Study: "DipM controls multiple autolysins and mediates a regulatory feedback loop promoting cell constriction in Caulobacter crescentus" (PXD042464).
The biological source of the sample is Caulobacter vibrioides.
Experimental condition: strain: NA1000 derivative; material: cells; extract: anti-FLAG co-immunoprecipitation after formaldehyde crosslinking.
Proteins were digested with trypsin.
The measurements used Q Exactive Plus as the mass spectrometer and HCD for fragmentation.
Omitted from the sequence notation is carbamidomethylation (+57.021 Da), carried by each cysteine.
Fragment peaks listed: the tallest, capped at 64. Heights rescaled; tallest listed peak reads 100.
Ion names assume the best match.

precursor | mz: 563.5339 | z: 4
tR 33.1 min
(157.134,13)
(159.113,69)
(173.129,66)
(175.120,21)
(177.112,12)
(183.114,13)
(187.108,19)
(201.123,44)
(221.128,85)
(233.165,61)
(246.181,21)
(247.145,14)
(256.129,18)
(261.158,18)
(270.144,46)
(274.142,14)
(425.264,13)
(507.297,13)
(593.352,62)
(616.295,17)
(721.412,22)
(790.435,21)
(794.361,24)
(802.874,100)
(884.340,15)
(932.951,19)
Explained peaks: y1 (175.12); y3 (425.26); y5 (593.35); y6 (721.41); y10^2+ (616.30); y14^2+ (802.87); y16^2+ (932.95); b2 (201.12); y14-NH3^2+ (794.36); b2-H2O (183.11); b3-H2O (270.14); a2 (173.13); int SV-CO (159.11); int SV (187.11); int FL-CO (233.17); int VF (247.15); int SSV-H2O (256.13); int FL (261.16); int SSV (274.14)
Match: LSSVFLSATNHEEDQPAHLR, probability 90%
Molecular formula: C97H151N29O33
Monoisotopic mass: 2250.1029 Da
Bond coverage: 8 of 19
Taxon: Caulobacter vibrioides
Neutral mass: 2250.106 Da
Order not shown by the fragments: L1-S2, S3-V4, F5-L6, S7-N10, H11-D14, P16-A17, H18-L19